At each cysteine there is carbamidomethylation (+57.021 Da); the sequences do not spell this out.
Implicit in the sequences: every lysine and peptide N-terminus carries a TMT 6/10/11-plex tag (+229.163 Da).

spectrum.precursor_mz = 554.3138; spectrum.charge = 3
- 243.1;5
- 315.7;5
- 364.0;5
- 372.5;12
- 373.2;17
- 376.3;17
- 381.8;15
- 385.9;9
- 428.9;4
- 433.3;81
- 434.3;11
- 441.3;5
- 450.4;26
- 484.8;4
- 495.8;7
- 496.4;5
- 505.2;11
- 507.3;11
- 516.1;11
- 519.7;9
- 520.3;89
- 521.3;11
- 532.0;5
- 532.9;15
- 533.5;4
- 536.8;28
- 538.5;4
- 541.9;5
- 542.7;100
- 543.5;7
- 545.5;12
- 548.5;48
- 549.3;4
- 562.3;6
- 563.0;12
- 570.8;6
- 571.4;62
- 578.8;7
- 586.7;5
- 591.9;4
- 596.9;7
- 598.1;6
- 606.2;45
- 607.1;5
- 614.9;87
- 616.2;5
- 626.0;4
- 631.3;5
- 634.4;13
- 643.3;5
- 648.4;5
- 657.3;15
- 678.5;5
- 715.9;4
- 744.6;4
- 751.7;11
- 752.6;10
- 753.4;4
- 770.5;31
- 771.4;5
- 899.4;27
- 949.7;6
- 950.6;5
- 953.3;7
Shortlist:
1) LQADIENQSGK 0.99
Precursor mass error: -0.1 ppm | Backbone bonds with an ion: 7 of 10 | Residues the ladder does not order: L1-D4
Interpreted peaks:
m/z 376.3: y1+
m/z 433.3: y2+
m/z 520.3: y3+
m/z 648.4: y4+
m/z 381.8: y5++
m/z 657.3: b4+
m/z 770.5: b5+
m/z 385.9: b5++
m/z 899.4: b6+
m/z 450.4: b6++
m/z 507.3: b7++
m/z 571.4: b8++
m/z 614.9: b9++
m/z 643.3: b10++
m/z 634.4: b10-H2O++
m/z 548.5: precursor-H2O+++
m/z 434.3: y2+ iso1
m/z 521.3: y3+ iso1
m/z 771.4: b5+ iso1

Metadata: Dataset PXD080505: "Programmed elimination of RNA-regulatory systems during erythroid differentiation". Species listed for the study: Homo sapiens and Mus musculus. Digestion was done with trypsin. Acquired with CID fragmentation. MS2 resolution: low (0.5 m/z tolerance).